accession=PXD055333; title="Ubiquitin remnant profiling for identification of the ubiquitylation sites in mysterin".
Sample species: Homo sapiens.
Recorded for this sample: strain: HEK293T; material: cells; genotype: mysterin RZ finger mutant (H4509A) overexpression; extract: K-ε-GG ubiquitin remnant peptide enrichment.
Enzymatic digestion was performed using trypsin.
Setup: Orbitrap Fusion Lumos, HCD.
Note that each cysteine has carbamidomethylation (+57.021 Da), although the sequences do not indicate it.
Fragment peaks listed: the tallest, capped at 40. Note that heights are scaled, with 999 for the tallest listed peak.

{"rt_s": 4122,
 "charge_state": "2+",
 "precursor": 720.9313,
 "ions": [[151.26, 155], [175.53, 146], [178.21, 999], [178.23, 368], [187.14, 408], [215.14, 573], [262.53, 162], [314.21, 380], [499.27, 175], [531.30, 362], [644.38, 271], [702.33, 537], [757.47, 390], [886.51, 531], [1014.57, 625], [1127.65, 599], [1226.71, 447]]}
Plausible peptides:
#1 TIVLQEIIGK[GG]GR: 99%
Mods: a diglycine remnant of ubiquitin on K10
Theoretical neutral mass: 1439.8460 Da
Precursor mass error: +1.4 ppm
Bonds covered: 7 of 11
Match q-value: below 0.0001
Protein: Activin receptor type-1B (ACVR1B, P36896)
Species: Homo sapiens
Neutral mass: 1439.848 Da
Order not fixed by the main ion series: T1-I2, G9-R12
Ions assigned: {"y8": 1014.57, "y9": 1127.65, "b2": 215.14, "y7": 886.51, "y10": 1226.71, "a2": 187.14, "y6": 757.47, "b3": 314.21, "y4": 531.30, "y5": 644.38, "y8-NH3 2+": 499.27}